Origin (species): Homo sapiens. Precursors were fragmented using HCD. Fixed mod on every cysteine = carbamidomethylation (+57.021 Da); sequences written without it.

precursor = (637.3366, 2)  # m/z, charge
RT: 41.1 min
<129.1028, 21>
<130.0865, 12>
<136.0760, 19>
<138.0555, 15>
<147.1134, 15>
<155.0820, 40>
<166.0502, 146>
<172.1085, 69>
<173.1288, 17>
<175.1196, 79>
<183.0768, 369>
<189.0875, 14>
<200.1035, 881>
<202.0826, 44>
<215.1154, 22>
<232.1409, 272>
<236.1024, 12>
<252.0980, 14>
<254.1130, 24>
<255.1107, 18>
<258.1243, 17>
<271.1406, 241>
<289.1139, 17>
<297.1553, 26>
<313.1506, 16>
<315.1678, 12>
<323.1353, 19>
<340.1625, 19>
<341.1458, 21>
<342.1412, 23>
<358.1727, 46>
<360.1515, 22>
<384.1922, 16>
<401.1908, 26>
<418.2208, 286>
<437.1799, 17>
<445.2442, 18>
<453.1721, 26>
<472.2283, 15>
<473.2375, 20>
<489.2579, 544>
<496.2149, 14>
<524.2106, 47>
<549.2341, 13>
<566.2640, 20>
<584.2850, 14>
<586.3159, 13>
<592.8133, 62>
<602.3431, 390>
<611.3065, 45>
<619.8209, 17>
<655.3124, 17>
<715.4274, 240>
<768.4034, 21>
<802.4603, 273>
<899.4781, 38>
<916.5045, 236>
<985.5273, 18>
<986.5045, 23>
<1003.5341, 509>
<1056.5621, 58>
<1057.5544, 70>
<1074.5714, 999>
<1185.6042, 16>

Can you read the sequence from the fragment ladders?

Precursor m/z = 637.3366, charge = 2+, neutral mass = 1272.659 Da.

y fragments, read from the C-terminus, starting with one water and one proton (19.018):
y1 175.1196: +156.1018 = R
y2 232.1409: +57.0213 = G
y3 418.2208: +186.0799 = W
y4 489.2579: +71.0371 = A
y5 602.3431: +113.0852 = L/I
y6 715.4274: +113.0843 = L/I
y7 802.4603: +87.0329 = S
y8 916.5045: +114.0442 = N
y9 1003.5341: +87.0296 = S
y10 1074.5714: +71.0373 = A
The gap from the last y ion to the whole peptide (MH+) is 199.09, which corresponds to possibly A + Q

b-ion ladder, read starting at the N-terminus, from a single proton (1.007):
b2 200.1035: +199.0962 = possibly A + Q
b3 271.1406: +71.0371 = A
b4 358.1727: +87.0321 = S

What the steps support is {199.0962}ASNSLLAWGR; they leave the rest open. L is written for L/I.

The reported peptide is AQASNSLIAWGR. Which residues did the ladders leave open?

- AQ: calculated 199.096, observed 199.0962
Peptide mass: 1272.657 Da (calculated).

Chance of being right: 99%
Ions assigned: a2 at 172.11; y1 at 175.12; b2-NH3 at 183.08; b2 at 200.10; SN internal at 202.08; y2-NH3 at 215.12; y2 at 232.14; b3-NH3 at 254.11; AW internal at 258.12; b3 at 271.14; SNS internal at 289.11; NSL-H2O internal at 297.16; NSL internal at 315.17; b4-H2O at 340.16; b4-NH3 at 341.15; b4 at 358.17; ASNS internal at 360.15; y3-NH3 at 401.19; y3 at 418.22; y4-NH3 at 472.23; y4 at 489.26; y11-H2O 2+ at 592.81; y5 at 602.34; b7-NH3 at 655.31; y6 at 715.43; y7 at 802.46; y8-NH3 at 899.48; y8 at 916.50; y9-H2O at 985.53; y9-NH3 at 986.50; y9 at 1003.53; y10-H2O at 1056.56; y10-NH3 at 1057.55; y10 at 1074.57; y11-NH3 at 1185.60